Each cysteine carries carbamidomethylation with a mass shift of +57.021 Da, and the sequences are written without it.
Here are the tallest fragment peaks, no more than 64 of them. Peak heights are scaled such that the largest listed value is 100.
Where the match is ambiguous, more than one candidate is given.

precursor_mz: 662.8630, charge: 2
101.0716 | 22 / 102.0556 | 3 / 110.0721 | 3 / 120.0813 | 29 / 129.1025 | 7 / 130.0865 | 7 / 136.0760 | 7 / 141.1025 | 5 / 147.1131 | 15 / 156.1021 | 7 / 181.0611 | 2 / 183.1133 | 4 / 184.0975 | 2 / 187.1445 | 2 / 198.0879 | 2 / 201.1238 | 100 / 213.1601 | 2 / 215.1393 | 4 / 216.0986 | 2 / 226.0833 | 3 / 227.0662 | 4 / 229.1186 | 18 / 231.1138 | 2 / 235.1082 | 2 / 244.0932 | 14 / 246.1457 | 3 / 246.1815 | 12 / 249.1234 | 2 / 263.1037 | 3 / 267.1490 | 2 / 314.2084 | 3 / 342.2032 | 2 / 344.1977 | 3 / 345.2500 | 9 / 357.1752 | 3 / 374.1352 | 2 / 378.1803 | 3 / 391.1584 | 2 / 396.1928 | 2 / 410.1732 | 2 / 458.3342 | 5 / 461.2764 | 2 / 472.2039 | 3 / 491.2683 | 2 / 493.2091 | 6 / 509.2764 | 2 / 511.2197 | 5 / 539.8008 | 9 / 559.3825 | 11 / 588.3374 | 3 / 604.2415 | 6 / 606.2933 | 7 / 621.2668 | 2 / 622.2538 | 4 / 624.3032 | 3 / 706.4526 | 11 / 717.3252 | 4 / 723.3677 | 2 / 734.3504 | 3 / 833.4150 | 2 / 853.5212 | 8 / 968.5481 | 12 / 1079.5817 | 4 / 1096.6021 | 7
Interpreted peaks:
147.11	y1 +K
246.18	y2 +V
345.25	y3 +V
458.33	y4 +L
559.38	y5 +T
706.45	y6 +F
853.52	y7 +F
968.55	y8 +D
1096.60	y9 +Q
229.12	b2 +DI
357.18	b3 +Q
472.20	b4 +D
129.10	y1-H2O
130.09	y1-NH3
1079.58	y9-NH3
539.80	y9-H2O++
201.12	a2
187.14	internal TL-CO
213.16	internal LV
215.14	internal TL
216.10	internal QD-CO
231.11	internal FT-H2O
235.11	internal DF-CO
244.09	internal QD
249.12	internal FT
263.10	internal DF
314.21	internal TLV
378.18	internal FFT-H2O
396.19	internal FFT
410.17	internal DFF
461.28	internal FTLV
509.28	internal FFTL
511.22	internal DFFT
101.07	imm(Q)
120.08	imm(F)
Likeliest peptide: DIQDFFTLVVK (99%)
PTMs: none
Theoretical neutral mass: 1323.7075 Da
Precursor mass error: +3.0 ppm
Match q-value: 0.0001
Residues whose order the peaks leave open: D1-I2

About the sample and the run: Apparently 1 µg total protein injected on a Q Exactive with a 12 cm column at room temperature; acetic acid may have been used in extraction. Protease used: trypsin. Fragmentation = HCD.